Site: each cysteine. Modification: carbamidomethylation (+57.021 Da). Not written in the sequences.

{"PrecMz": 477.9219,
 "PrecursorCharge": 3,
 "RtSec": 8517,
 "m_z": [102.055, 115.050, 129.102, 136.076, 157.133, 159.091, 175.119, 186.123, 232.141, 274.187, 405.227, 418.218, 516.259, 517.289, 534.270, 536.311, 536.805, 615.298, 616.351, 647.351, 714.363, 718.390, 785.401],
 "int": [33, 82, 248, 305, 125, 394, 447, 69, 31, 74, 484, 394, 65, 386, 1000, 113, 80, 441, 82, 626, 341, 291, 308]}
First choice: KLDEEVALEMVR
Chance of being right: 99%
Molecular formula: C61H106N16O21S | Theoretical neutral mass: 1430.7439 Da | Matched intensity: 64% | Cleavages seen: 7 of 11 | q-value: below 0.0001 | Protein match: Adenosylhomocysteinase (ahcY, A5WA09) | Order not fixed by the main ion series: K1-E5
Annotation:
y4	534.27
y5	647.35
y3	405.23
y1	175.12
b5	615.30
b6	714.36
b7	785.40
y6	718.39
y2	274.19
y4-18	516.26
Imm-E	102.06

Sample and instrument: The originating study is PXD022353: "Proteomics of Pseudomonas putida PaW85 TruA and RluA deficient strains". The material is from Pseudomonas putida KT2440. The sample: strain: PaW85 (KT2440 isogenic); material: whole cells; genotype: truA deletion; medium: M9 glucose + casamino acids; time: mid-log phase. Protease for the digest: trypsin. Spectra were acquired on LTQ Orbitrap XL.